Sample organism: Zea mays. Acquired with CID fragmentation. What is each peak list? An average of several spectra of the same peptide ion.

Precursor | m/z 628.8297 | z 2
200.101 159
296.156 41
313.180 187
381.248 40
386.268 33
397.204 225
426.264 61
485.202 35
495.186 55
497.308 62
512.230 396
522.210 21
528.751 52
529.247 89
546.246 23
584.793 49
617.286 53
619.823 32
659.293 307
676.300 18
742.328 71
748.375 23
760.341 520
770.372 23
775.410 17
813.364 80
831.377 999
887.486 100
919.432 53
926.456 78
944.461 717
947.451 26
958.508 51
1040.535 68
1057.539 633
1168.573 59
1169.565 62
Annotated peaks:
b2 200.101
b3-NH3 296.156
b3 313.180
y3 397.204
b4 426.264
b5 497.308
y4 512.230
y10-NH3(2+) 584.793
p-H2O(2+) 619.823
y5 659.293
y6-H2O 742.328
y6 760.341
y7-H2O 813.364
y7 831.377
y8-H2O 926.456
y8 944.461
y9-NH3 1040.535
y9 1057.539
y10-NH3 1168.573
y10-NH3 isotope 1169.565
Proposed sequence: AQLLATFN(+0.98)SYK - almost certain, 99%
Calculated mass: 1255.6449 Da | Bond coverage: 7 of 10 | Residues whose order the peaks leave open: A1-Q2, S9-K11